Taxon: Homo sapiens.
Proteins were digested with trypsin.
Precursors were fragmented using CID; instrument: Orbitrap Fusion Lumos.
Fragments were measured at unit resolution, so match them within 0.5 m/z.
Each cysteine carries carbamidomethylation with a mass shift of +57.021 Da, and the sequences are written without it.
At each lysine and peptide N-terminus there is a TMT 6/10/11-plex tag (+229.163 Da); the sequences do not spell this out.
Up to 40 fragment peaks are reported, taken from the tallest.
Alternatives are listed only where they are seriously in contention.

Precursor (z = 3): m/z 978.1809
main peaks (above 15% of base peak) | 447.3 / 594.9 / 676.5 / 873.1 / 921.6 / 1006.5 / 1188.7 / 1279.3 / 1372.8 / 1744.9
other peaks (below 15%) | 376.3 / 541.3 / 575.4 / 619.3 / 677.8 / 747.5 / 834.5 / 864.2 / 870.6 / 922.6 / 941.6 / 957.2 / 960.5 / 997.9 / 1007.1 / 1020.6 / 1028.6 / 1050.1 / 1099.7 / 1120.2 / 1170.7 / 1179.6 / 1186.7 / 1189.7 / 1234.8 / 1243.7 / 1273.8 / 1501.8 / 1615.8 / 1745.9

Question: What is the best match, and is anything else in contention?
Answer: IGENLNASASSVENEPAVSSATQAK, near certain, 99%

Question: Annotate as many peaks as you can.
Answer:
m/z 376.3: y1
m/z 447.3: y2
m/z 575.4: y3
m/z 594.9: y10^2
m/z 676.5: y4
m/z 677.8: b12-18^2
m/z 747.5: y5
m/z 834.5: y6
m/z 870.6: b6
m/z 873.1: b15^2
m/z 921.6: y7
m/z 922.6: y7 isotope
m/z 941.6: b7
m/z 957.2: b17^2
m/z 1006.5: b18^2
m/z 1020.6: y8
m/z 1028.6: b8
m/z 1050.1: b19^2
m/z 1099.7: b9
m/z 1120.2: b21-18^2
m/z 1179.6: b22^2
m/z 1186.7: b10
m/z 1188.7: y10
m/z 1189.7: y10 isotope
m/z 1234.8: b23-18^2
m/z 1243.7: b23^2
m/z 1273.8: b11
m/z 1279.3: b24^2
m/z 1372.8: b12
m/z 1501.8: b13
m/z 1615.8: b14
m/z 1744.9: b15
m/z 1745.9: b15 isotope

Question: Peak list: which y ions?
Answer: y1, y2, y3, y4, y5, y6, y7, y8 and y10.